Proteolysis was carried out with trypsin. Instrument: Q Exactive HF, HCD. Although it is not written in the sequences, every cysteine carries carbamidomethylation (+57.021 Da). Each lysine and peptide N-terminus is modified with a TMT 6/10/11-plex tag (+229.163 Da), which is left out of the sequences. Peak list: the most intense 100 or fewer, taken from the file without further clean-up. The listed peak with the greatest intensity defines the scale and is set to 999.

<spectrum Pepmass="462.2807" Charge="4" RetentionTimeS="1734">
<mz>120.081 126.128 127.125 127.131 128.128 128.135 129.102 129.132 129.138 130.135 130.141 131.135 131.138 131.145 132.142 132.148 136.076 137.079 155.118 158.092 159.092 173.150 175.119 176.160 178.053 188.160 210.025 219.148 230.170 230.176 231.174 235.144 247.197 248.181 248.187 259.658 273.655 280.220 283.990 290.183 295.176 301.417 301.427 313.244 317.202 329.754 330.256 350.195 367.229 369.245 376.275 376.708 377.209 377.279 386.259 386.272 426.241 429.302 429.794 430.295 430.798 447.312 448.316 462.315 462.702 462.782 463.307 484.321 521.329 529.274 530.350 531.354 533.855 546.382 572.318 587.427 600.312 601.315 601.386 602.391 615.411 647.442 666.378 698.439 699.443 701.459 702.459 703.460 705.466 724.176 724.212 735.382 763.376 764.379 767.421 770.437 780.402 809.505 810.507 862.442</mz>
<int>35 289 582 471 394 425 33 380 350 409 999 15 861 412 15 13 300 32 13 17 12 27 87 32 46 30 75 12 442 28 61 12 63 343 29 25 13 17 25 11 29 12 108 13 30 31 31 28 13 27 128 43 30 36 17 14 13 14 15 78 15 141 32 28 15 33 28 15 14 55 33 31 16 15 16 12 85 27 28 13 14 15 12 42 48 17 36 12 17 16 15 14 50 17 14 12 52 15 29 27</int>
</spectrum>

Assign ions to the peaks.
y1 +K (376.275), y2 +A (447.312), y4++ +YK (484.321), y5++ +V (533.855), b1 +R (386.272), b2++ +C (273.655), b4 +AY (780.402), y2-H2O (429.302), b2-NH3 (529.274), b3-NH3 (600.312), b4-NH3 (763.376), b5-NH3 (862.442), imm Y (136.076), intact tag (230.170), reporter (126.128), reporter (127.125), reporter (127.131), reporter (128.128), reporter (128.135), reporter (129.132), reporter (129.138), reporter (130.135), reporter (130.141), reporter (131.135), reporter (131.138), reporter (131.145), reporter isotope (132.142), reporter isotope (132.148), imm Y isotope (137.079), intact tag isotope (231.174), y1 isotope (377.279), y2 isotope (448.316), b3-NH3 isotope (601.315), b4-NH3 isotope (764.379)

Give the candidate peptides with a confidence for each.
RCAYVYKAK [high]

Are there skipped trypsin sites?
Total missed: 2 (after R1 and K7).

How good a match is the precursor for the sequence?
The calculated value is m/z 462.2799, and the resulting error is +1.8 ppm.